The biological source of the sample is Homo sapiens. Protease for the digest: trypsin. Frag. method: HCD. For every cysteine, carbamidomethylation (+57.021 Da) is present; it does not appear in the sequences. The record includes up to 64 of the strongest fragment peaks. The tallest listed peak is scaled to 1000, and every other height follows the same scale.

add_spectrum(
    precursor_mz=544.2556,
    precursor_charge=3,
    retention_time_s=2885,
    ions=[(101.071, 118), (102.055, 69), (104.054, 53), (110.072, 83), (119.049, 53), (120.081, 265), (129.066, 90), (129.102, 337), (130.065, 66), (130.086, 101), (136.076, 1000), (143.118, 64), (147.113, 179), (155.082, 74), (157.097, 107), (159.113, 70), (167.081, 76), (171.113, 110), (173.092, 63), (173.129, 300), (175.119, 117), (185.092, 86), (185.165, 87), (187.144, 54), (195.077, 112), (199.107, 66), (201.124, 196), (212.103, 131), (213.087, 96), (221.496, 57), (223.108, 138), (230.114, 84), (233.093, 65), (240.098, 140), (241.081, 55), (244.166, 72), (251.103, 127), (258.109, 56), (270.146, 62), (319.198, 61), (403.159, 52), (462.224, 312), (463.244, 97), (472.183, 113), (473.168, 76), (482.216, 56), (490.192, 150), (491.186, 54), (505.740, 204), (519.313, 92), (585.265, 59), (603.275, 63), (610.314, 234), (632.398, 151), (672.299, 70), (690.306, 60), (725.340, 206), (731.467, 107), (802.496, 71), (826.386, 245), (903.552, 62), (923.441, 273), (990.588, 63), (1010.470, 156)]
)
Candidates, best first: {"QEYSISPTDFCRK": "99%"}
Modified residues: only the fixed ones
Formula: C70H107N19O24S
Calculated mass: 1629.7457 Da
Bond coverage: 8 of 12
Protein match: Mitochondrial Rho GTPase 1 (RHOT1, Q8IXI2)
Precursor neutral mass: 1629.745 Da
Annotation: 136.08 imm(Y); 129.10 y1-H2O; 462.22 y7^2+; 173.13 int SI-CO; 923.44 y7; 120.08 imm(F); 826.39 y6; 610.31 y4; 725.34 y5; 505.74 y8^2+; 201.12 int SI; 147.11 y1; 1010.47 y8; 490.19 b4-H2O; 240.10 b2-H2O; 223.11 int YS-CO; 251.10 int YS; 101.07 a1; 171.11 int PT-CO; 157.10 int SP-CO; 130.09 y1-NH3; 463.24 y3; 185.09 int SP; 230.11 a2; 167.08 int SP-H2O; 102.06 imm(E); 199.11 int PT; 233.09 int YS-H2O; 603.28 b5-H2O; 690.31 b6-H2O; 258.11 b2; 241.08 b2-NH3; 403.16 b3-H2O